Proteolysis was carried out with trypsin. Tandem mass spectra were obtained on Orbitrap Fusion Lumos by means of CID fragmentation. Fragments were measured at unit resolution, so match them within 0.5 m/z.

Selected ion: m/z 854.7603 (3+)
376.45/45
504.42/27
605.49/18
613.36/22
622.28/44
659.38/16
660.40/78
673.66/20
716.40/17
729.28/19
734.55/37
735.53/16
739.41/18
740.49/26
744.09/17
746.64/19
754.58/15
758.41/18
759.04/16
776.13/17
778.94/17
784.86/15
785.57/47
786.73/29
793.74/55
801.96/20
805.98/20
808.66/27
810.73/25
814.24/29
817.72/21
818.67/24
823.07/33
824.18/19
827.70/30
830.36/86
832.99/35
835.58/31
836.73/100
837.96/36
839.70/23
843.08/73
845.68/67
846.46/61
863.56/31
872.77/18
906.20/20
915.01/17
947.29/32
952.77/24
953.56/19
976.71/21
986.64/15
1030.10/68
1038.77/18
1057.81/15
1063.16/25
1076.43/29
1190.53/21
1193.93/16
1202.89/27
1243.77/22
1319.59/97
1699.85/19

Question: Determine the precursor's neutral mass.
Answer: Multiplying (m/z − 1.00728) by 3 gives a neutral mass of 2561.259 Da.

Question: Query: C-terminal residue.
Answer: The residue is lysine (K).

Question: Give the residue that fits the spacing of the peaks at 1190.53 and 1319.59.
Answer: The spacing of 129.06 matches glutamate (E), whose residue mass is 129.04.

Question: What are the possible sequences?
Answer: (tmt)-GEQQGSMENEPVALEETQK(tmt)
Confidence: confident, 99%
Not ruled out: nothing close

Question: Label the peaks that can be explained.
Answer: 376.45 is y1 | 504.42 is y2 | 605.49 is y3 | 613.36 is y9-H2O^2 | 622.28 is y9^2 | 660.40 is b10^2 | 716.40 is y4-H2O | 729.28 is b5 | 734.55 is y4 | 735.53 is y4+i | 744.09 is y11^2 | 758.41 is b12^2 | 784.86 is b13-H2O^2 | 793.74 is b13^2 | 808.66 is y12^2 | 863.56 is y5 | 906.20 is b15-H2O^2 | 915.01 is b15^2 | 947.29 is b7 | 976.71 is y6 | 1030.10 is b17^2 | 1076.43 is b8 | 1190.53 is b9 | 1243.77 is y9 | 1319.59 is b10 | 1699.85 is b14

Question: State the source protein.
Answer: Fatty acid 2-hydroxylase (FA2H, Q7L5A8), residues 87 to 105.

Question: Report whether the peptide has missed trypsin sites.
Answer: Count: 0.

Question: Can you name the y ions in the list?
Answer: y1, y2, y3, y4, y5, y6, y9, y11 and y12.